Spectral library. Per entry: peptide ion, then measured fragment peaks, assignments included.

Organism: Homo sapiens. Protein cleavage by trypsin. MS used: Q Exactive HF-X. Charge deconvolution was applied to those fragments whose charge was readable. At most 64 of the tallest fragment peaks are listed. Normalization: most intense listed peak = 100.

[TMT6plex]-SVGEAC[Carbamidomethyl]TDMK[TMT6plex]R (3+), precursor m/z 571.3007
102.055[4] (Imm-E)
110.072[5]
112.087[7] (Imm-R-NH3)
115.087[3]
116.071[3]
133.043[4] (Imm-C(cam))
136.076[4]
155.126[3]
158.093[11] (y1-NH3)
159.113[3]
172.109[4]
173.150[5]
175.120[31] (y1)
175.157[3]
176.160[4]
186.154[4]
188.160[6]
207.088[3]
215.115[8]
215.488[7]
230.171[55] (cleaved tag)
232.141[4]
306.157[4]
317.203[7] (b1)
330.235[6]
358.230[9]
376.276[3]
416.271[3] (b2)
418.242[13]
473.293[5] (b3)
508.301[2]
569.338[3]
574.341[4] (a4)
602.337[14] (b4)
618.323[4]
663.419[23] (y3)
673.375[7] (b5)
677.377[5]
768.907[3]
770.410[4]
774.438[3]
781.386[26]
896.414[5]
931.564[37]
1049.480[6] (b8)
1094.628[10]
1110.562[6] (y7)
1165.664[11]
1266.714[7]
1294.709[27]
1296.627[5] (y9)
1354.719[12]
1363.729[8]
1381.741[16]
1395.695[7] (y10)
1397.693[13]
1401.715[9]
1403.703[8]
1482.790[9]
1509.797[2]
1537.800[8]
1554.828[74]
1557.826[34]
1711.940[100]
Estimated probability: 0.99